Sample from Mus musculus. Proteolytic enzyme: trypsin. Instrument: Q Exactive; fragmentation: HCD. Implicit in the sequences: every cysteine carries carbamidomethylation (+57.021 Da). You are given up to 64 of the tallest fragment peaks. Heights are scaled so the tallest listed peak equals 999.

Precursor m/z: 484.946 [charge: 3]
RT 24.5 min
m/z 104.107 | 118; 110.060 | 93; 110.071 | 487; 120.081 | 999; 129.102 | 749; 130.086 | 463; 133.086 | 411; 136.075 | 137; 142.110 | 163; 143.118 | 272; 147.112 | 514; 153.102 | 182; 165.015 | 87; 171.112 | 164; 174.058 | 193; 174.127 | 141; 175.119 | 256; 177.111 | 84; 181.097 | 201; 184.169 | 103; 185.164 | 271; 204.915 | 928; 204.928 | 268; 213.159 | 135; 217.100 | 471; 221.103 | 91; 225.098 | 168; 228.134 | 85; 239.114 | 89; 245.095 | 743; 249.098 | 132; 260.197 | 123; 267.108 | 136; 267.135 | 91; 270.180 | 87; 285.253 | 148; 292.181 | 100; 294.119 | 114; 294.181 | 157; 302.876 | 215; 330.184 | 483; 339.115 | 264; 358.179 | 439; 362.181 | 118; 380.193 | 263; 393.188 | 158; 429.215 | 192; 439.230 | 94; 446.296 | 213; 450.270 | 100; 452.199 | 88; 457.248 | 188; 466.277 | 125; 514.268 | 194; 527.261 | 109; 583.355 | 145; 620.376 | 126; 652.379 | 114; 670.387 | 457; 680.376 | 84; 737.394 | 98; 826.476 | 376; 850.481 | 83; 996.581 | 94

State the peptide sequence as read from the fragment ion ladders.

At charge 3+, a precursor m/z of 484.946 gives a neutral mass of 1451.816 Da.

y ladder from the C-terminus, baseline water + proton = 19.018:
y1 147.112: +128.094 = K
y2 260.197: +113.085 = L/I
y ion 446.296: +186.099 = a gap, perhaps W, or S + V
y ion 583.355: +137.059 = H
y ion 670.387: +87.032 = S
y ion 826.476: +156.089 = a gap, perhaps R, or G + V
y ion 996.581: +170.105 = a gap, perhaps A + V, or G + L/I
MH+ exceeds the last y ion by 456.24, corresponding to a stretch of undetermined residues

b ladder, read from the N-terminal end, beginning with a proton (1.007):
b1 174.058: +173.051 = M with the terminal +42.01
b2 245.095: +71.037 = A
b3 358.179: +113.084 = L/I
b4 457.248: +99.069 = V
b5 514.268: +57.020 = G

The complement of y 826.476 lies 113.09 from b 514.268: L/I

These singly charged ions give only part of the sequence: [Acetyl]-MALVGL[156.089]SH[186.099]LK. Read L as L or I.

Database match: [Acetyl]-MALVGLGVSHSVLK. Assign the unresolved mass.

GV weighs 156.090, for the gap of 156.089.
SV weighs 186.100, for the gap of 186.099.
The whole peptide comes to 1451.817 Da, against 1451.816 measured.

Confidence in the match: 90%
Ion assignments: y1-H2O at 129.102, b2 at 245.095, y1 at 147.112, immonium H at 110.071, a3 at 330.184, a2 at 217.100, y1-NH3 at 130.086, y6 at 670.387, b3 at 358.179, y8 at 826.476, y4 at 446.296, b5 at 514.268, b1 at 174.058, b4 at 457.248, y5 at 583.355, y2 at 260.197, y6-H2O at 652.379, y5²⁺ at 292.181, y10 at 996.581, LVG internal at 270.180, GLG internal at 228.134